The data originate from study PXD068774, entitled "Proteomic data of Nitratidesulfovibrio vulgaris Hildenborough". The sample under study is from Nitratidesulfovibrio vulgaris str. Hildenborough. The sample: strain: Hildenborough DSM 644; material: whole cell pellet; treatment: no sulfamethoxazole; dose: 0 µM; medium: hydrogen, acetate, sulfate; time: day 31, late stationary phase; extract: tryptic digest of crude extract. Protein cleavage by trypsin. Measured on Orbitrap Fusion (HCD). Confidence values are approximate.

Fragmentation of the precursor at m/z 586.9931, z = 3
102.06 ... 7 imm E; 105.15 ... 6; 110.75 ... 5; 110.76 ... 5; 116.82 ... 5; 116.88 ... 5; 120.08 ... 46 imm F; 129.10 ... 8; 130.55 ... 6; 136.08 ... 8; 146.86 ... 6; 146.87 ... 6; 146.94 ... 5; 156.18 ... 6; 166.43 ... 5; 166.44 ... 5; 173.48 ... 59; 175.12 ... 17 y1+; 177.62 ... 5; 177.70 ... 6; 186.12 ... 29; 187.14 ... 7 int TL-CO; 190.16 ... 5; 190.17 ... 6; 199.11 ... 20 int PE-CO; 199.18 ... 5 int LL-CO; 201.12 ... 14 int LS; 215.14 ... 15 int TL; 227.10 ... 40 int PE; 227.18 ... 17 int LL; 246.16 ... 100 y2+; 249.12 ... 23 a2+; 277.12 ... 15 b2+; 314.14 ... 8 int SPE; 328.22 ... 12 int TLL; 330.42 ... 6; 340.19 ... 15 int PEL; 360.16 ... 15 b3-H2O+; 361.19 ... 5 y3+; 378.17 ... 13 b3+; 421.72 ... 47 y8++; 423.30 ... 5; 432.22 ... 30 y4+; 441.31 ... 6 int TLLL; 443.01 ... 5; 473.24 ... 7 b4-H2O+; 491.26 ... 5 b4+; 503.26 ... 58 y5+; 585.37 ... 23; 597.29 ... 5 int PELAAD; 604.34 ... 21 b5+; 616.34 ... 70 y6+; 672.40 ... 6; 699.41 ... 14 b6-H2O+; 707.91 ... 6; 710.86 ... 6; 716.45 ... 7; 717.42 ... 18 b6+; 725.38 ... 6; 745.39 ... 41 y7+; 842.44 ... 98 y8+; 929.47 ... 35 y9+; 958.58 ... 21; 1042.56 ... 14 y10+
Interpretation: FETLLLLSPELAADAR, 0.99
Calculated monoisotopic mass: 1757.9564 Da | Matched intensity: 76% | Backbone bonds with an ion: 14 of 15 | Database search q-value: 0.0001 | Protein's organism: Nitratidesulfovibrio vulgaris | Neutral mass: 1757.957 Da | Stretches of unproven order: F1-E2